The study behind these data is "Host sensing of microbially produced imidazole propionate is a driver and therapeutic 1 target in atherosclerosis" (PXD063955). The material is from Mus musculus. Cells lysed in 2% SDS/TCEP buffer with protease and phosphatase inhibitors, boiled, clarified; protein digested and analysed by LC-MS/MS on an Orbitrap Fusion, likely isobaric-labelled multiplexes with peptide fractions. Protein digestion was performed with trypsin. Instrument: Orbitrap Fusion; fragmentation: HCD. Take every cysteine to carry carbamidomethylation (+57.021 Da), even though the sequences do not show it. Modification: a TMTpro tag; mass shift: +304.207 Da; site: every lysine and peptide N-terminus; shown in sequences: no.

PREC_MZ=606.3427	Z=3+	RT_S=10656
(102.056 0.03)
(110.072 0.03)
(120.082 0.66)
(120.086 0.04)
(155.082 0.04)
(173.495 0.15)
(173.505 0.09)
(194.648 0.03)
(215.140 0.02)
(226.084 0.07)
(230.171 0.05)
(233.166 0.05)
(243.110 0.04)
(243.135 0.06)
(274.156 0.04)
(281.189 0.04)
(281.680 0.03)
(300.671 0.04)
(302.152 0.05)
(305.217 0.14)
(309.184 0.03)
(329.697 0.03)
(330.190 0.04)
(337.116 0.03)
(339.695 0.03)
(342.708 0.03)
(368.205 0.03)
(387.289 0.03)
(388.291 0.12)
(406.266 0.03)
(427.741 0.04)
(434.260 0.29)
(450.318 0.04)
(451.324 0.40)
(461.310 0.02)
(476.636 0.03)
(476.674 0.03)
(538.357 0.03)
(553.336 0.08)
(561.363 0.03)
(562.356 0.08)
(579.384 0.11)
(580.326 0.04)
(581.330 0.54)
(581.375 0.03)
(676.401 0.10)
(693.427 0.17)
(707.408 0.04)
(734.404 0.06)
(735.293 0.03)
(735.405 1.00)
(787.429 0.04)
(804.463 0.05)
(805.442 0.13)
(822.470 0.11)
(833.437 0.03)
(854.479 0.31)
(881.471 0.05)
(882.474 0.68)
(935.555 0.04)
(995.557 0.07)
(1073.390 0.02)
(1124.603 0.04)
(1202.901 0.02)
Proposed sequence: EFPGFLENQK (prob. 0.99)
Share of listed intensity explained: 78%
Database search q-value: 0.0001
Protein match: Protein S100-A10 (S100a10, P08207)
Location: 38-47
Taxon: Mus musculus
Precursor neutral mass: 1816.006 Da
Order not shown by the fragments: P3-G4
Explained peaks: E immonium at 102.06, F immonium at 120.08, int. PG at 155.08, int. LE-28 at 215.14, int. NQ at 243.11, int. LE at 243.14, y2-17^2 at 281.68, int. FPG at 302.15, tag ion at 305.22, a1 at 406.27, b1 at 434.26, y1 at 451.32, a2 at 553.34, y2-17 at 562.36, y2 at 579.38, b2 at 581.33, y3-17 at 676.40, y3 at 693.43, a4 at 707.41, b4 at 735.41, y4-18 at 804.46, y4-17 at 805.44, y4 at 822.47, a5 at 854.48, b5 at 882.47, y5 at 935.56, b6 at 995.56, b7 at 1124.60